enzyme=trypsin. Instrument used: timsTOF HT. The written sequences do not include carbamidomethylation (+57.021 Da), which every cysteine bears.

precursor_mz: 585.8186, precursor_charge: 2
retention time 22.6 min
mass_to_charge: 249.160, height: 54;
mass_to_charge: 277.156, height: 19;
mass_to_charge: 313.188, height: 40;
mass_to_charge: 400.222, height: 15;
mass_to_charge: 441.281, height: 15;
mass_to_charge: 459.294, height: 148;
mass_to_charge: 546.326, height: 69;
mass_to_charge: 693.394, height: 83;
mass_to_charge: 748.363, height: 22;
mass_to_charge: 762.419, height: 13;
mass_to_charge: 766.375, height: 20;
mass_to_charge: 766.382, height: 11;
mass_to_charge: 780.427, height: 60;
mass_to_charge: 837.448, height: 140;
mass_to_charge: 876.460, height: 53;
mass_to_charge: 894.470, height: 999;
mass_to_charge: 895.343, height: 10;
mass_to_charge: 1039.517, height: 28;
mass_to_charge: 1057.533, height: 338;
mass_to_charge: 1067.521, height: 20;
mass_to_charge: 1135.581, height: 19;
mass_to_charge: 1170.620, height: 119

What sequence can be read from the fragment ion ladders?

The precursor appears at m/z 585.8186 with charge 2+; its neutral mass is 1169.623 Da.

From the C-terminus, the y series, with water plus one proton (19.018) as its origin:
y(n) 459.294: +440.276 = residues not identified by this step
y(n) 546.326: +87.032 = S
y(n) 693.394: +147.068 = F
y(n) 780.427: +87.033 = S
y(n) 837.448: +57.021 = G
y(n) 894.470: +57.022 = G
y(n) 1057.533: +163.063 = Y
Delta (MH+ - last y): 113.10 = L/I

So far the sequence reads LYGGSFS<gap 440.276>, with masses in place of the unread parts. Each L may be isoleucine.

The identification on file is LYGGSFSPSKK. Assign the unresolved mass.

440.276 = PSKK (calculated 440.275)
Whole peptide: calculated 1169.608 Da, measured 1169.623.

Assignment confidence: secure, 99%
Explained peaks:
459.29: y(4)
546.33: y(5)
693.39: y(6)
780.43: y(7)
837.45: y(8)
894.47: y(9)
1057.53: y(10)
277.16: b(2)
441.28: y(4)-H2O
762.42: y(7)-H2O
876.46: y(9)-H2O
1039.52: y(10)-H2O
249.16: a(2)
1170.62: precursor
313.19: PSK internal
400.22: SPSK internal